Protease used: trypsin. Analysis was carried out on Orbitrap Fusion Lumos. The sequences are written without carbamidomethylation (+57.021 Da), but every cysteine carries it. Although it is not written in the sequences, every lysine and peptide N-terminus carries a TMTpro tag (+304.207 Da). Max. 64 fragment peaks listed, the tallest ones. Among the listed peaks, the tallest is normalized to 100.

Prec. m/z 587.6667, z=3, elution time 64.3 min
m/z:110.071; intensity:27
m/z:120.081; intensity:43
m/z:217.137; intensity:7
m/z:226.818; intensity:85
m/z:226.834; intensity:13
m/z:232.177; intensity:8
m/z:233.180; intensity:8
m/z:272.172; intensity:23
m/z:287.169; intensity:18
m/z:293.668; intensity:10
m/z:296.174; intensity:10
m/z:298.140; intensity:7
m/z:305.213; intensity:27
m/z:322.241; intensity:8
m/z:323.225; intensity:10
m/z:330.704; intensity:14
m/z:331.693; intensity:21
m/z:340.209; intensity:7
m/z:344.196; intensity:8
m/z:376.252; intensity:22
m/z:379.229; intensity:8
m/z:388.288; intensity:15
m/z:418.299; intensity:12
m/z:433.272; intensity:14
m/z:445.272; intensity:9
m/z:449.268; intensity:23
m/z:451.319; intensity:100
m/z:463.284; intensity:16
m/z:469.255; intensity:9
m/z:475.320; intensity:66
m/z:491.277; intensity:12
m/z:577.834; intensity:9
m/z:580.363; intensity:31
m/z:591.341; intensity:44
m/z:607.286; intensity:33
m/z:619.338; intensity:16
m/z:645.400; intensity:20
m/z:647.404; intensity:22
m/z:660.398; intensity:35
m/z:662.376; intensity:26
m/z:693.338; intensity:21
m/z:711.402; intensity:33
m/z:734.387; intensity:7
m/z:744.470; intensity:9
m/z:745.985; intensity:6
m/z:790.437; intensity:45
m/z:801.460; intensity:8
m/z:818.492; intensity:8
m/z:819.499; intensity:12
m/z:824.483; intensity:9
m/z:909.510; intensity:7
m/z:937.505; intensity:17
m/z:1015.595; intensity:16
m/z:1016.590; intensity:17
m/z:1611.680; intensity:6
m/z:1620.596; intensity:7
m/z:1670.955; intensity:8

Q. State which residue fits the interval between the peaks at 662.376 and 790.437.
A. The interval measures 128.061 and matches glutamine (Q), residue mass 128.059.

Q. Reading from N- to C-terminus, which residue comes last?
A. It is lysine (K).

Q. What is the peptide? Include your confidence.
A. GTQAQFIMEK (prob. 0.99)

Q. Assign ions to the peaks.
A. 451.319 is y1, 790.437 is b5, 591.341 is b3, 120.081 is immonium F, 711.402 is y3, 580.363 is y2, 305.213 is whole tag, 662.376 is b4, 937.505 is b6, 463.284 is b2, 445.272 is b2-H2O, 824.483 is y4, 909.510 is a6

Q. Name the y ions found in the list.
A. y1, y2, y3 and y4.